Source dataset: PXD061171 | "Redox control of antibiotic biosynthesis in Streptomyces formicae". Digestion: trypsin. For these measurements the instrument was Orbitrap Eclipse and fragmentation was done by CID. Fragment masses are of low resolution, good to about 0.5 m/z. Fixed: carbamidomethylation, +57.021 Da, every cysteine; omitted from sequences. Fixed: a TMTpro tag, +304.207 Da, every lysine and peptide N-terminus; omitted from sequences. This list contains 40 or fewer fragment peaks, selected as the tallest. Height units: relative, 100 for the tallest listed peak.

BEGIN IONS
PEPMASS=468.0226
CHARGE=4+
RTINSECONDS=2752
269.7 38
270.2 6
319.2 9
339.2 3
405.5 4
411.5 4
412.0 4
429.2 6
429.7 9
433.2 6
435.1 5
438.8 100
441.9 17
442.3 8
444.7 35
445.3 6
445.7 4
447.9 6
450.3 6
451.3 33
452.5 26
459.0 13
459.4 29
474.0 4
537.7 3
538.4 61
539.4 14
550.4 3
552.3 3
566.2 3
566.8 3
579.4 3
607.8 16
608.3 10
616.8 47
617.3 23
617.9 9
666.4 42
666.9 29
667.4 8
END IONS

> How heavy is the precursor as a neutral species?
1868.061 Da = 4 × (m/z − 1.00728).

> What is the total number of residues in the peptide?
The peptide is 12 residues long.

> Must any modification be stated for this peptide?
No.

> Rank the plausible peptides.
RIEQGADGTVSK (secure)

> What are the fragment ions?
  269.7 y2^2+
  319.2 y3^2+
  444.7 b5^2+
  451.3 y1
  538.4 y2
  539.4 y2 isotope
  607.8 b9-18^2+
  616.8 b9^2+
  666.4 b10^2+